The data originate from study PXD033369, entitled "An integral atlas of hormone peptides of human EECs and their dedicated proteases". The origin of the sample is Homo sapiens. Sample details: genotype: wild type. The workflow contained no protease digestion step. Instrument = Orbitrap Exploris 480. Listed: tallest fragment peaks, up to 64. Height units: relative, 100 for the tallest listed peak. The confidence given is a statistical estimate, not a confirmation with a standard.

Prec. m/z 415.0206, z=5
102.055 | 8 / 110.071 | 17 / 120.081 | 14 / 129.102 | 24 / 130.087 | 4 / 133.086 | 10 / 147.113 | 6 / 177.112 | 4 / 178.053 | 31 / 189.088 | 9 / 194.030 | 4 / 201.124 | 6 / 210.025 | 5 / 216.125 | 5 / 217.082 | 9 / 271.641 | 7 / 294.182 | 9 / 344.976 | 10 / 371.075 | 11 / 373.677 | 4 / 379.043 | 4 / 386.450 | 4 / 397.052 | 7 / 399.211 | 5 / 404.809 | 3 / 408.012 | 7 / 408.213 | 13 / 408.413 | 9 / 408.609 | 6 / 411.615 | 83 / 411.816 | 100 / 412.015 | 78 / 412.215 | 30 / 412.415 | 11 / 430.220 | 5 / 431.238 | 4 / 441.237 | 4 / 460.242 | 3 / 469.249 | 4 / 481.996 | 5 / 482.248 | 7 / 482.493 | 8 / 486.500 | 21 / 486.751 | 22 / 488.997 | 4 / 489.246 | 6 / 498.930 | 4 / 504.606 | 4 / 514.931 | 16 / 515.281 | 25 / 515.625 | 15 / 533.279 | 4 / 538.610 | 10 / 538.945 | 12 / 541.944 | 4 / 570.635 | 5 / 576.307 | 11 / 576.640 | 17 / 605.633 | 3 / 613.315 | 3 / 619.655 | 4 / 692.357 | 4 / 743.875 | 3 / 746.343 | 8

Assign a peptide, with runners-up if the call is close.
KSEIAHRFKDLGEEHFK - 99%

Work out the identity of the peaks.
m/z 102.055: E immonium
m/z 110.071: H immonium
m/z 120.081: F immonium
m/z 129.102: y1-H2O
m/z 130.087: y1-NH3
m/z 147.113: y1
m/z 216.125: y3++
m/z 271.641: y4-H2O++
m/z 294.182: y2
m/z 373.677: y6++
m/z 411.615: precursor-NH3^5
m/z 411.816: precursor-NH3^5 M+1
m/z 412.015: precursor-NH3^5 M+2
m/z 412.215: precursor-NH3^5 M+3
m/z 430.220: y7++
m/z 431.238: y3
m/z 441.237: b4-NH3
m/z 469.249: y11+++
m/z 504.606: b13+++
m/z 514.931: y12+++
m/z 538.610: y13+++
m/z 538.945: y13+++ M+1
m/z 576.307: y14+++
m/z 576.640: y14+++ M+1
m/z 746.343: y6

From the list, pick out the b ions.
b13.

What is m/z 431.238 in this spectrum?
m/z 431.238 is identified as y3, representing the last 3 residues (HFK), charge 1+.